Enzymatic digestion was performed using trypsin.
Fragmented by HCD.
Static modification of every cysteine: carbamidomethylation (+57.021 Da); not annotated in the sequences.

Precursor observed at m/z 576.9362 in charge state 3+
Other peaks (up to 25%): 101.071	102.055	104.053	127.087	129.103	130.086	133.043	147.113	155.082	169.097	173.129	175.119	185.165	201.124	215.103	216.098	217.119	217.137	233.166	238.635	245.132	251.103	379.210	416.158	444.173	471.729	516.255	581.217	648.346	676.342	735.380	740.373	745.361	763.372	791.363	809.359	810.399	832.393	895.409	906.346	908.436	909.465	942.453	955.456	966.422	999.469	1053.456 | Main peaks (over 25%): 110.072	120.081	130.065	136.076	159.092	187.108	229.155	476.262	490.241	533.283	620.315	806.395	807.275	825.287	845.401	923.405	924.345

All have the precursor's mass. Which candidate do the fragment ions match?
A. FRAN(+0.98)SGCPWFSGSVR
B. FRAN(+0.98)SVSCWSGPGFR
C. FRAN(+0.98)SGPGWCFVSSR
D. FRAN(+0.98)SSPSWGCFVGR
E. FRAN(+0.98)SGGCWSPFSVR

FRAN(+0.98)SVSCWSGPGFR (B). Matched b and y ions by option: 3 for A, 14 for B, 3 for C, 3 for D and 3 for E.

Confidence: high
Fragment ions: 120.081 [immonium F], 127.087 [int. GP-CO], 133.043 [immonium C(cam)], 155.082 [int. GP], 159.092 [immonium W], 169.097 [int. SV-H2O], 175.119 [y1], 187.108 [int. SV], 238.635 [y4 2+], 379.210 [y3], 476.262 [y4], 490.241 [b4], 516.255 [y5-NH3], 533.283 [y5], 620.315 [y6], 648.346 [a6], 676.342 [b6], 735.380 [a7], 745.361 [b7-H2O], 763.372 [b7], 791.363 [y14 2+], 806.395 [y7], 895.409 [a8], 923.405 [b8], 966.422 [y8], 1053.456 [y9]